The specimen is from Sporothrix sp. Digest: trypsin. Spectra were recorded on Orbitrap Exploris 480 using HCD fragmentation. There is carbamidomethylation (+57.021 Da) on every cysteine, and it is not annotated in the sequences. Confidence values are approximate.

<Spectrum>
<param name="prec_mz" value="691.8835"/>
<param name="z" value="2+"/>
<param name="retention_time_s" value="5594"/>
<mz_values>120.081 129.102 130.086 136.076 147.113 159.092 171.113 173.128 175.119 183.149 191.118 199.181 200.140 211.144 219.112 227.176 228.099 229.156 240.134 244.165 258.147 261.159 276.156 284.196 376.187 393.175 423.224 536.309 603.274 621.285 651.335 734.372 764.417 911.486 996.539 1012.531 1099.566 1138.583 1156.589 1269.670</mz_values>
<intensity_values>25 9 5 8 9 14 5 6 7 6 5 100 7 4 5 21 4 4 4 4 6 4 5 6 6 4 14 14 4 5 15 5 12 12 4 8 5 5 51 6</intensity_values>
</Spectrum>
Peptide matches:
1. IIGSTFIDLFEK	almost certain, 99%
PTMs: none
Formula: C66H103N13O19
Mass error: +2.3 ppm
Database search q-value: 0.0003
Residues whose order the peaks leave open: none
Peaks accounted for: 147.113 y(1); 276.156 y(2); 423.224 y(3); 536.309 y(4); 651.335 y(5); 764.417 y(6); 911.486 y(7); 1012.531 y(8); 1099.566 y(9); 1156.589 y(10); 1269.670 y(11); 227.176 b(2); 284.196 b(3); 129.102 y(1)-H2O; 130.086 y(1)-NH3; 258.147 y(2)-H2O; 1138.583 y(10)-H2O; 199.181 a(2); 171.113 internal-IG; 261.159 internal-FI; 376.187 internal-FID; 393.175 internal-GSTF; 120.081 immonium F